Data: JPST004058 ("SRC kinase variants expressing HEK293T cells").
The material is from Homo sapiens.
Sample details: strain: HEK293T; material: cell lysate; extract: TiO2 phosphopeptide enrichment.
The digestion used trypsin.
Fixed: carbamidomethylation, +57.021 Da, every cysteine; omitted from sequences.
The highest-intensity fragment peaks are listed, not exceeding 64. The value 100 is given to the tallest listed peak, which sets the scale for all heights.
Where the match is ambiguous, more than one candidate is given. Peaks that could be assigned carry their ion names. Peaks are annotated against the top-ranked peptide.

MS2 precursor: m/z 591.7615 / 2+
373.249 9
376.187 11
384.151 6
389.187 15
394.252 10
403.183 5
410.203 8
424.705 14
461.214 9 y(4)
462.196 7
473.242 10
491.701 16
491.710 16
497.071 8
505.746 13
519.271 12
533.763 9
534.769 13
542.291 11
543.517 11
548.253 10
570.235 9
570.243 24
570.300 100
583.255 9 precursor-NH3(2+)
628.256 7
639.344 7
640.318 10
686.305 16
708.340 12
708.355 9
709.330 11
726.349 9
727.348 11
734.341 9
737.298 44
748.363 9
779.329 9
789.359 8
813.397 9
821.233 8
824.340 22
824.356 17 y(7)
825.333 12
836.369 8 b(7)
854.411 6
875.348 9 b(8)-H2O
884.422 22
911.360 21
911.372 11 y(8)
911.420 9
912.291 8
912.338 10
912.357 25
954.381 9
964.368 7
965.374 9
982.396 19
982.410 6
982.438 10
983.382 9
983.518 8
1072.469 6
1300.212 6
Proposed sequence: DRSFSENGDR - 0.90
Modifications: none
Elemental formula: C46H71N17O20
Calculated mass: 1181.5061 Da
Bonds covered: 4 of 9
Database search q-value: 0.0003
Protein's organism: Homo sapiens